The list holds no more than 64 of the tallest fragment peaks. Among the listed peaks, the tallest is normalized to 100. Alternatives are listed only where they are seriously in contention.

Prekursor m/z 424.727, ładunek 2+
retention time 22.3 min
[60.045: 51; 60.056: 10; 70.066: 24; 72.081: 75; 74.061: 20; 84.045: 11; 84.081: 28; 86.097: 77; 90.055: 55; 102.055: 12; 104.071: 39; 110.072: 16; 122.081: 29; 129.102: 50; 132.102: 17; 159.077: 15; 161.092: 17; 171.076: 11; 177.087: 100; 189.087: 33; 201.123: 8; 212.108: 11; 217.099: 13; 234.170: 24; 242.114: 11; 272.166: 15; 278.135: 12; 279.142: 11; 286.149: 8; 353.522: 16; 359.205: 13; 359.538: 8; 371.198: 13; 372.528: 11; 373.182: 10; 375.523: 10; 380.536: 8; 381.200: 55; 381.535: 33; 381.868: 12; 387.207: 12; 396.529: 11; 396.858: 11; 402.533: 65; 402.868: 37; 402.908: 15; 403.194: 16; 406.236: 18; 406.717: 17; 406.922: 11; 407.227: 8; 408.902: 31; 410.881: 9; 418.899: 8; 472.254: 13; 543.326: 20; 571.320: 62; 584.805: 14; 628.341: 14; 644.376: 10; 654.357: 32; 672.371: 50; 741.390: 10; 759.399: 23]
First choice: SERVVTSA (favoured); RDTVVTSA (outside chance)
More than one sequence is compatible with the scan.
Observed mass: 847.439 Da
What each peak is for the leading candidate: {"a1": 60.045, "imm(V)": 72.081, "imm(T)": 74.061, "imm(E-H2O)": 84.045, "y1": 90.055, "imm(E)": 102.055, "y2-H2O": 159.077, "y2": 177.087, "a2": 189.087, "y3": 278.135, "b7-H2O^2": 371.198, "b3": 373.182, "b4": 472.254, "a5": 543.326, "b5": 571.320, "a6": 644.376, "b6-H2O": 654.357, "b6": 672.371, "b7-H2O": 741.390, "b7": 759.399}

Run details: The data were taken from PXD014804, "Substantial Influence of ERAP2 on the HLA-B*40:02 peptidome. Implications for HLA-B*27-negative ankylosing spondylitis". Material from Homo sapiens was analysed. Sample conditions: strain: HMy2.C1R transfected with HLA-B*40:02; material: B lymphoblastoid cells; extract: HLA class I-bound peptides (W6/32 immunoaffinity, acid elution). These peptides were analyzed without prior protease digestion. How were the spectra acquired? On Q Exactive, using HCD.